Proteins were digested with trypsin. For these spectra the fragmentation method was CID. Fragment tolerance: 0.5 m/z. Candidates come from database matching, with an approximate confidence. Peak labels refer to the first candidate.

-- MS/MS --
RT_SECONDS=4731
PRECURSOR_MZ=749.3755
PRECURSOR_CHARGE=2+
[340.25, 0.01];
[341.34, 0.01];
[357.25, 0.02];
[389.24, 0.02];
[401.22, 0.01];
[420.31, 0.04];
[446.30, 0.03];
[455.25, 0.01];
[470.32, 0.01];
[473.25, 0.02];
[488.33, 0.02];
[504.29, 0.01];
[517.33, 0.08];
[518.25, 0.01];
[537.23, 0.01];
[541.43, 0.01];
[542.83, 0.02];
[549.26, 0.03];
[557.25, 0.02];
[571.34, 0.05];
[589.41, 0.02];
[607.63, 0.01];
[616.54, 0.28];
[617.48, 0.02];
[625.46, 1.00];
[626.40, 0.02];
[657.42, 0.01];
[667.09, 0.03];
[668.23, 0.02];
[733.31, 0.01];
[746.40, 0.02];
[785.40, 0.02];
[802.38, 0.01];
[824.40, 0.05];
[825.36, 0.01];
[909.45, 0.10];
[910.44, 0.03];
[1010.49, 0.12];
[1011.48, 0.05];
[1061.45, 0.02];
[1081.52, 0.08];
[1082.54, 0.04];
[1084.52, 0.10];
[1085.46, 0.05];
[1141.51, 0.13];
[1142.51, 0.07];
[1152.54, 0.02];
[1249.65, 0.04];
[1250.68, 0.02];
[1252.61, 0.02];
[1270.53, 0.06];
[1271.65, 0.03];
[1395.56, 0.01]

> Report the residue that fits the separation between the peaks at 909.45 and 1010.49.
The difference is 101.04, which corresponds to threonine (T), residue mass 101.05.

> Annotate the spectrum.
625.46: y12^2 | 616.54: y12-H2O^2 | 1010.49: y9 | 909.45: y8 | 517.33: y5 | 1011.48: y9+i | 571.34: b6-H2O | 1249.65: y12 | 910.44: y8+i | 446.30: y4 | 589.41: b6 | 488.33: b5 | 1250.68: y12+i | 518.25: y5+i

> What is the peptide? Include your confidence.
{"FTPAATYNDAGTIR": "99%"}